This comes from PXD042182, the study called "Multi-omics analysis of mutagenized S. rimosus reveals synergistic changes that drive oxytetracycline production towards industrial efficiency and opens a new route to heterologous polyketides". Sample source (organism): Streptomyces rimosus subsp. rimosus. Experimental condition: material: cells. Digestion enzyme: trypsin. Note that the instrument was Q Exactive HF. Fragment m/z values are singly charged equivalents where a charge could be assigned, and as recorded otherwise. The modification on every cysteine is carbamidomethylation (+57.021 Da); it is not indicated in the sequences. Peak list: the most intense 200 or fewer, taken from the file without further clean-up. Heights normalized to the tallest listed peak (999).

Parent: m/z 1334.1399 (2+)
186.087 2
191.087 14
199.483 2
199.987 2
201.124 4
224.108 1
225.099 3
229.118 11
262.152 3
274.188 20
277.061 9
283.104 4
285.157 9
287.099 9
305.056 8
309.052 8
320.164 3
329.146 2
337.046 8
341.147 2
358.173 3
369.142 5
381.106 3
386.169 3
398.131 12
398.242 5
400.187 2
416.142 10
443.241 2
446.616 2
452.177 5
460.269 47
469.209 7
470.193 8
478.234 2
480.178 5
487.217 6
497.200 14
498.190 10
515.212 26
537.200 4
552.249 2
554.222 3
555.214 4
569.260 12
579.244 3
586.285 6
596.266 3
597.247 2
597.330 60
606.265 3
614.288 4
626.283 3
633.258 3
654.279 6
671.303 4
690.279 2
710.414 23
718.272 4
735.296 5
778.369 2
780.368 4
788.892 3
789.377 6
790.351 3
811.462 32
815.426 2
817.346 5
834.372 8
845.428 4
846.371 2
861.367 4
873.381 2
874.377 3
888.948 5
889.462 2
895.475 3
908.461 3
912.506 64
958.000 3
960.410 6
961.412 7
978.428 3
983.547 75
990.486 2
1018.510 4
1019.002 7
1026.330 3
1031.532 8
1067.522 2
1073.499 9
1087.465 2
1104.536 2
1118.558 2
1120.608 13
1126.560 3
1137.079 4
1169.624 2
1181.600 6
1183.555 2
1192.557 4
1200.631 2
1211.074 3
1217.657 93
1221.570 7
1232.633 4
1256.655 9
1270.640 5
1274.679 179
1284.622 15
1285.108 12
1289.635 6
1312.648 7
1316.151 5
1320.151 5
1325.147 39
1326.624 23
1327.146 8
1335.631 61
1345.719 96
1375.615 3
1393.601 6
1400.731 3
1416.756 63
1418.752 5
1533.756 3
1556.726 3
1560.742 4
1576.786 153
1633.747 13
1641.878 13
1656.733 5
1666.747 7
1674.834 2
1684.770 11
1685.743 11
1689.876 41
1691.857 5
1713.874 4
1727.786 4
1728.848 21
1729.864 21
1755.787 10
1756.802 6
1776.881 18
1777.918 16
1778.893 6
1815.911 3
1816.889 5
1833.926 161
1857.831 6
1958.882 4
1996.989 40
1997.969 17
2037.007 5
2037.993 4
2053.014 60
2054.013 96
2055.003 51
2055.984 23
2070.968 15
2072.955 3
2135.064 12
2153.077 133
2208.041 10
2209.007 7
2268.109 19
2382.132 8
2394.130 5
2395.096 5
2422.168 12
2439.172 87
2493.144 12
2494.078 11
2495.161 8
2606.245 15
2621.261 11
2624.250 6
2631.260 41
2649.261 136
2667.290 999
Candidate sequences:
* VEGNDVGYGSICAAGPHATTLHWVR 99%
Modifications: only the fixed ones
Molecular formula: C116H175N35O36S
Monoisotopic mass: 2666.2660 Da
Explained intensity: 75%
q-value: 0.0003
Source protein: Xaa-Pro aminopeptidase (pepPI, A0ABY3Z1R9)
Location: 266-290
Measured neutral mass: 2666.265 Da
Peak labels:
2667.290 → parent
1274.679 → y11
1833.926 → y17
1576.786 → y14
2153.077 → y20
1345.719 → y12
2054.013 → y19
1217.657 → y10
2439.172 → y23
983.547 → y8
912.506 → y7
1416.756 → y13
597.330 → y4
2055.003 → y19 M+1
460.269 → y3
1689.876 → y15
1996.989 → y18
1325.147 → parent-H2O²⁺
811.462 → y6
515.212 → b5
710.414 → y5
274.188 → y2
2268.109 → y21
2070.968 → b21
1284.622 → y24²⁺
497.200 → b5-H2O
1120.608 → y9
2135.064 → y20-H2O
2422.168 → y23-NH3
229.118 → b2
416.142 → int(EGND)
498.190 → b5-NH3
1755.787 → b18
2208.041 → b22
1073.499 → b11-H2O
287.099 → int(GND)
2382.132 → y22
834.372 → b8
1019.002 → y19-NH3²⁺
1666.747 → b17-H2O
961.412 → b10-H2O M+1
586.285 → a6
654.279 → b7-NH3
487.217 → a5
1756.802 → b18 M+1
1393.601 → b14
960.410 → b10-H2O
888.948 → y16²⁺
817.346 → b8-NH3
1816.889 → y17-NH3
201.124 → a2
671.303 → b7
1727.786 → a18
1018.510 → y19-H2O²⁺
614.288 → b6
386.169 → int(GNDV)
978.428 → b10
788.892 → y14²⁺
1375.615 → b14-H2O
1815.911 → y17-H2O
895.475 → y7-NH3
1211.074 → y23-H2O²⁺
908.461 → y17-H2O²⁺
596.266 → b6-H2O
320.164 → int(VGY)
597.247 → b6-NH3
1200.631 → y10-NH3
400.187 → b4
873.381 → b9-H2O
443.241 → y3-NH3
990.486 → y18-NH3²⁺
329.146 → int(NDV)